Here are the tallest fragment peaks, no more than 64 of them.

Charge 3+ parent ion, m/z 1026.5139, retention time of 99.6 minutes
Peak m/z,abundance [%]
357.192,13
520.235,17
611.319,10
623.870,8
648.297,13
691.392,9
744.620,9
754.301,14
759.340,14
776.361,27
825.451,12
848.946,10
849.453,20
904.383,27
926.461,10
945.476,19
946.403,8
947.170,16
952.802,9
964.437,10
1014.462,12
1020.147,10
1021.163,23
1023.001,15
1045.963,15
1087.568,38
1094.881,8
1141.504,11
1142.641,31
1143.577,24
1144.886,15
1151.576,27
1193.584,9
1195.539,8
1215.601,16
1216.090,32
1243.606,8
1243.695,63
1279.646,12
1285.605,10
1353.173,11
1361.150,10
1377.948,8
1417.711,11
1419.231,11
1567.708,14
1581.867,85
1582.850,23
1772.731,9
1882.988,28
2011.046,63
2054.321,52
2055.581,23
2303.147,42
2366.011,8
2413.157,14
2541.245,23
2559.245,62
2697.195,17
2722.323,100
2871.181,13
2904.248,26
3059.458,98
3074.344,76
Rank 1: DQLYQQQYQWDPQLTPARPQGLFEK
Conf.: 0.99
Next best: none close
PTMs: none | Molecular formula: C140H205N37O42 | Monoisotopic mass: 3076.5043 Da | Error: +5.1 ppm | Backbone bonds with an ion: 12 of 24 | Source protein: Protein FAM83H (FAM83H, Q6ZRV2) | Residues: 451-475 | Taxon: Homo sapiens | Order not fixed by the main ion series: D1-Q2, P12-L14, P16-K25
Peak identities: y(10)+ at 1142.641; y(11)+ at 1243.695; y(14)+ at 1581.867; y(15)++ at 848.946; y(16)+ at 1882.988; y(17)+ at 2011.046; y(18)++ at 1087.568; y(19)++ at 1151.576; y(20)++ at 1215.601; y(21)++ at 1279.646; y(22)++ at 1361.150; y(23)++ at 1417.711; y(23)+++ at 945.476; b(4)+ at 520.235; b(5)+ at 648.297; b(6)+ at 776.361; b(9)+ at 1195.539; y(20)-NH3+ at 2413.157; y(21)-NH3+ at 2541.245; b(6)-NH3+ at 759.340; y(15)++ 13C at 849.453

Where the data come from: This one is from Homo sapiens. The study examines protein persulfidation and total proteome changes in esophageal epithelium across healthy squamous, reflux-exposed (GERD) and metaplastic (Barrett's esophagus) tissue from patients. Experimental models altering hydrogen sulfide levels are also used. Enzymatic digestion was performed using trypsin. These spectra were measured on timsTOF Pro 2.